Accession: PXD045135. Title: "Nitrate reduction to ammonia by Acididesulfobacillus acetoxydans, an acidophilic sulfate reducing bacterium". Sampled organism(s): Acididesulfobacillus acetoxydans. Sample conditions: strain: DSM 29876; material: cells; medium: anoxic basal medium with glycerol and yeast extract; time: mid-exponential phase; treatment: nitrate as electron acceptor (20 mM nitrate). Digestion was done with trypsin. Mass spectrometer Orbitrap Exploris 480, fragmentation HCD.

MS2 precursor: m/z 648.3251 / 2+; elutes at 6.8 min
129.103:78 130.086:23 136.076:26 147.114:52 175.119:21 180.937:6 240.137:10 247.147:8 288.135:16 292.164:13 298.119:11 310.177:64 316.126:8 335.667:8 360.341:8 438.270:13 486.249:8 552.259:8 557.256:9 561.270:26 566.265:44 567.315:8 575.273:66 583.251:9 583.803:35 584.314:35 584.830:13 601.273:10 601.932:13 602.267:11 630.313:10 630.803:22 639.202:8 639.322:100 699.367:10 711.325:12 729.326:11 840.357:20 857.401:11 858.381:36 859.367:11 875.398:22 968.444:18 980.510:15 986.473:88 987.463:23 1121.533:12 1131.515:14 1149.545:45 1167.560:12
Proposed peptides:
1) EWERQEKYK, 99%
Molecular formula: C58H86N16O18
Cleavages seen: 7 of 8
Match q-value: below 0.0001
Protein's organism: Acididesulfobacillus acetoxydans
Stretches of unproven order: E3-R4
Peak annotations:
147.11  y1
310.18  y2
438.27  y3
567.32  y4
980.51  y7
583.80  y8^2+
316.13  b2
601.27  b4
729.33  b5
858.38  b6
986.47  b7
1149.55  b8
575.27  b8^2+
129.10  y1-H2O
130.09  y1-NH3
292.16  y2-H2O
298.12  b2-H2O
583.25  b4-H2O
711.33  b5-H2O
840.36  b6-H2O
968.44  b7-H2O
1131.52  b8-H2O
566.27  b8-H2O^2+
288.14  a2
639.32  parent-H2O^2+
136.08  imm(Y)